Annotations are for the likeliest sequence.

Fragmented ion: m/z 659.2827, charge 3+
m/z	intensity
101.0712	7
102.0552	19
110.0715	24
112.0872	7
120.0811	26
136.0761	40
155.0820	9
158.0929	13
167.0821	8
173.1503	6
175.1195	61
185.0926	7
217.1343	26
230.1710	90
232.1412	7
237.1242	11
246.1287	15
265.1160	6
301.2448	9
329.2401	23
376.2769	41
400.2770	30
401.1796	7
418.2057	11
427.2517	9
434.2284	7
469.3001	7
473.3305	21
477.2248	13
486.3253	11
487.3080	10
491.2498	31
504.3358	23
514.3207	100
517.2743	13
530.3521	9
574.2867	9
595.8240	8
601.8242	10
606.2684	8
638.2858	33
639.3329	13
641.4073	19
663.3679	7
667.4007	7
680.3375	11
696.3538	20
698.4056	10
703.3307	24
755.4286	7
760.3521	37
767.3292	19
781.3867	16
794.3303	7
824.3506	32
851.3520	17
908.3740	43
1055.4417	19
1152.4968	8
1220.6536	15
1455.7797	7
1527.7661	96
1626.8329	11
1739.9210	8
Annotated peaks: 175.1195 = y1 +R, 232.1412 = y2 +G, 477.2248 = y4 +NM, 606.2684 = y5 +E, 794.3303 = y7 +GM, 851.3520 = y8 +G, 908.3740 = y9 +G, 1055.4417 = y10 +F, 1152.4968 = y11 +P, 434.2284 = b2 +(+229.16)-M(+15.99)G, 491.2498 = b3 +G, 638.2858 = b4 +M(+15.99), 767.3292 = b5 +E, 824.3506 = b6 +G, 158.0929 = y1-NH3, 427.2517 = b3-CH4SO, 574.2867 = b4-CH4SO, 703.3307 = b5-CH4SO, 760.3521 = b6-CH4SO, 102.0552 = imm. E, 112.0872 = imm. R-NH3, 120.0811 = imm. F, 230.1710 = cleaved tag
Match: (+229.16)-M(+15.99)GGM(+15.99)EGPFGGGMENMGR
Assignment confidence: 0.99
Chemical formula: C76[13C]4H127N22[15N]O27S4
Calculated mass: 1974.8259 Da
Backbone bonds with an ion: 13 of 16
Species: Homo sapiens
Residues whose order the peaks leave open: M1-G2, G11-M12, N14-M15

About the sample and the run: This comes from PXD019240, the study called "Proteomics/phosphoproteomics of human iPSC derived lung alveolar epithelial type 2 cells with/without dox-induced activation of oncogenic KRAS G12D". The origin of the sample is Homo sapiens. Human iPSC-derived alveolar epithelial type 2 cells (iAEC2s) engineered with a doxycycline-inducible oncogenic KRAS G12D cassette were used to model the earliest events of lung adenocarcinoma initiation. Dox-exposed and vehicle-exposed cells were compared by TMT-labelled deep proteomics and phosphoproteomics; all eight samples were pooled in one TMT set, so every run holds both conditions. Sample conditions: strain: iPSC line with NKX2-1 GFP and SFTPC tdTomato reporters; material: iPSC-derived alveolar epithelial type 2 cells; genotype: doxycycline-inducible KRAS G12D in AAVS1; extract: whole proteome; tmt mix: doxycycline vs vehicle. The sample was digested using trypsin. The spectra were recorded on Q Exactive HF-X. Charge deconvolution was applied to those fragments whose charge was readable.